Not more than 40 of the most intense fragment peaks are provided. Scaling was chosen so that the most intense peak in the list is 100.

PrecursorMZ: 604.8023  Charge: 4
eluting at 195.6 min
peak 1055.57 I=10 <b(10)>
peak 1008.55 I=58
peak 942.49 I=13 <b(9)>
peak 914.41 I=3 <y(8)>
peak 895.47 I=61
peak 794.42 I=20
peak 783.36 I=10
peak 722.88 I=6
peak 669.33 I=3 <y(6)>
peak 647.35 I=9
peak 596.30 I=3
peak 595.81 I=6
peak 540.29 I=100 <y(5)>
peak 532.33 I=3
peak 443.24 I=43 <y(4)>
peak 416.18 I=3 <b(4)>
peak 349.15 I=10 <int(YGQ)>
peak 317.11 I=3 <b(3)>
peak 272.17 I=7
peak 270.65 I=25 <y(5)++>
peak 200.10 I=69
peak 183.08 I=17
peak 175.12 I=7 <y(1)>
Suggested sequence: DSNVLDKVALVYGQMNEPPGNR
ID confidence: 90%
Runners-up: nothing close
Chemical formula: C103H166N30O35S
Error: -2.1 ppm
Explained intensity: 45%
Bonds covered: 9 of 21
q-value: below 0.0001
Protein match: ATP synthase subunit beta (atpD, Q88BX4)
Organism: Pseudomonas putida
Observed mass: 2415.180 Da
Residues whose order the peaks leave open: D1-N3, L5-A9, V11-Q14, M15-N16, P19-N21

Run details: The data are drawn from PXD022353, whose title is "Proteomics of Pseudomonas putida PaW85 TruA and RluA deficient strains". In terms of species, the sample is from Pseudomonas putida KT2440. Conditions of this sample: strain: PaW85 (KT2440 isogenic); material: whole cells; genotype: rluA deletion; medium: M9 glucose + casamino acids; time: mid-log phase. Cleavage enzyme: trypsin. Mass spectrometer: LTQ Orbitrap XL.